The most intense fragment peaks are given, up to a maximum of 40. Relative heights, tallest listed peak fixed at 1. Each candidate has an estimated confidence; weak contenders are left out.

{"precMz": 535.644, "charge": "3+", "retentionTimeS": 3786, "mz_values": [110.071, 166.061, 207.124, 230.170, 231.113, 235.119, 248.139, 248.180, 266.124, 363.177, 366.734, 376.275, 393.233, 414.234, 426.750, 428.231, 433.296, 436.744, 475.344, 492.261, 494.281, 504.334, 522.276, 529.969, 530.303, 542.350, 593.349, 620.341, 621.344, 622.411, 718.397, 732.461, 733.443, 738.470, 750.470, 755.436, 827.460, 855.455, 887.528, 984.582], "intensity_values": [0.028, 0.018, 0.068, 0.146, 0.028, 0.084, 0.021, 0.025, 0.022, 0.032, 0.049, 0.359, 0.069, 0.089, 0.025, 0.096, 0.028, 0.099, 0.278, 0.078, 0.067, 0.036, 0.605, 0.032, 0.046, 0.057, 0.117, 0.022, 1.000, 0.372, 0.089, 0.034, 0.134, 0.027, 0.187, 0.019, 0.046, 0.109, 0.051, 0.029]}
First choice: (+229.16)-YEVPHQFVK(+229.16) [0.99]
Mods: a TMT 6/10/11-plex tag on the N-terminus and a TMT 6/10/11-plex tag on K9
Molecular formula: C71[13C]8H119N15[15N]2O18
Explained intensity: 88%
Source protein: Sucrase-isomaltase, intestinal (Sis, F8VQM5)
Residues: 160-168
Organism: Mus musculus
Neutral mass: 1603.910 Da
Ion assignments: H immonium = 110.07, internal-PH-CO = 207.12, cleaved tag = 230.17, internal-PH = 235.12, internal-HQ = 266.12, internal-PHQ = 363.18, y1 = 376.28, b1 = 393.23, b5(2+) = 428.23, y2 = 475.34, b6(2+) = 492.26, a2 = 494.28, b2 = 522.28, parent-NH3(3+) = 529.97, parent-NH3(3+) isotope = 530.30, a3 = 593.35, b3 = 621.34, y3 = 622.41, b4 = 718.40, y4-H2O = 732.46, y4-NH3 = 733.44, y4 = 750.47, a5 = 827.46, b5 = 855.46, y5 = 887.53, y6 = 984.58
Another precursor seems to contribute: (+229.16)-VNVPVIGGHAGK(+229.16) (3+), giving y2 = 433.30, y3 = 504.33, b3 = 542.35, b5 = 738.47, y6 = 755.44

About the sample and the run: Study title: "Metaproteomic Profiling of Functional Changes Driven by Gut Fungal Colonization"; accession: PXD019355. Organism of origin: Mus musculus. Recorded for this sample: material: jejunal tissue. Proteins were digested with trypsin. Spectra were recorded on Orbitrap Fusion Lumos using HCD fragmentation.